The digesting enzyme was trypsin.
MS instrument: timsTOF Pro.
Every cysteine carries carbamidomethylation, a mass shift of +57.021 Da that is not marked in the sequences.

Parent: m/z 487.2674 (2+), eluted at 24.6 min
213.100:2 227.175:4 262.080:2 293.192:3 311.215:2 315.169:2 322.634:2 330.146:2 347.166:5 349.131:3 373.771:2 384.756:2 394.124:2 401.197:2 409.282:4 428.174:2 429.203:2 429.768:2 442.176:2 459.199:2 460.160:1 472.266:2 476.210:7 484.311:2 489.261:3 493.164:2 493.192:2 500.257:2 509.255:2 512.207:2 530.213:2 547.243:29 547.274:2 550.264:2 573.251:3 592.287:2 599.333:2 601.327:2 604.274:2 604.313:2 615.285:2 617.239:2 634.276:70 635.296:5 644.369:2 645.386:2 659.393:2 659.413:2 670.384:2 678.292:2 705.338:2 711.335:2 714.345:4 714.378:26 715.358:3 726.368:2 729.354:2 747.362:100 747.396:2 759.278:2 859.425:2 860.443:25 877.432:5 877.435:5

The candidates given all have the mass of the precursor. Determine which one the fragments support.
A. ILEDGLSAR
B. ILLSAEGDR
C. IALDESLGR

B - ILLSAEGDR. Matches among the b and y ions: 3 for A, 7 for B and 1 for C.

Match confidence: almost certain
Matched peaks:
b2	227.175
y3	347.166
b4-H2O	409.282
y4	476.210
y5-NH3	530.213
y5	547.243
y6	634.276
y7-H2O	729.354
y7	747.362
y8	860.443